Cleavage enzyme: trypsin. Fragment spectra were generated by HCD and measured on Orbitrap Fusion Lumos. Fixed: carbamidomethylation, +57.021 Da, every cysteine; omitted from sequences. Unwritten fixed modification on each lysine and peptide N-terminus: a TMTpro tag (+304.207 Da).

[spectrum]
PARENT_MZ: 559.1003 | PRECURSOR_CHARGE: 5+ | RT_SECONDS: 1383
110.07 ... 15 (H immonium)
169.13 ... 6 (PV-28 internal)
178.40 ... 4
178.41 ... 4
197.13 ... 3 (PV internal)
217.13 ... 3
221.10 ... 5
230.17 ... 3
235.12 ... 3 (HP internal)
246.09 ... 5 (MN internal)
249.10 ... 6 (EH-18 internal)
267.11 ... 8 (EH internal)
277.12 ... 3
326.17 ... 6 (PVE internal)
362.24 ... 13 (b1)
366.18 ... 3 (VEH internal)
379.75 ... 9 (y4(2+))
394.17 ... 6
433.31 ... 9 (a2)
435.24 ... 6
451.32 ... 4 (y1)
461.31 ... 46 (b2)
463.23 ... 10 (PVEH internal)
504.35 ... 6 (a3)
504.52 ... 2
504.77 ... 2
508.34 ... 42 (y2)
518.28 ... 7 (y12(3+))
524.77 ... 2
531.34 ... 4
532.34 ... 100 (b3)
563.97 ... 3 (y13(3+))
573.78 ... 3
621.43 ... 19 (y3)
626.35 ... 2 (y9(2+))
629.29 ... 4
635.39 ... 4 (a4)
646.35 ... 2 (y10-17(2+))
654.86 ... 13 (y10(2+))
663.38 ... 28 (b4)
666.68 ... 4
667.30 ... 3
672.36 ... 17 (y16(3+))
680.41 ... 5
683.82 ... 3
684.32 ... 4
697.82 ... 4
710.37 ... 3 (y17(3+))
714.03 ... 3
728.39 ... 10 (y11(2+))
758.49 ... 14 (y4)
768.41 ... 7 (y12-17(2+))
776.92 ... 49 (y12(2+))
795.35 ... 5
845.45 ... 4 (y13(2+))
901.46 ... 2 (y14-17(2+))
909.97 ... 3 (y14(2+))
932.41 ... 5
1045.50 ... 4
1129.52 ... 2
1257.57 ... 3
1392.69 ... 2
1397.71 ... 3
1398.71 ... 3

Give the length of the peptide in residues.
It contains 21 residues.

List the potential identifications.
GVAMNPVEHPFGGGNHQHIGK
Conf.: 0.99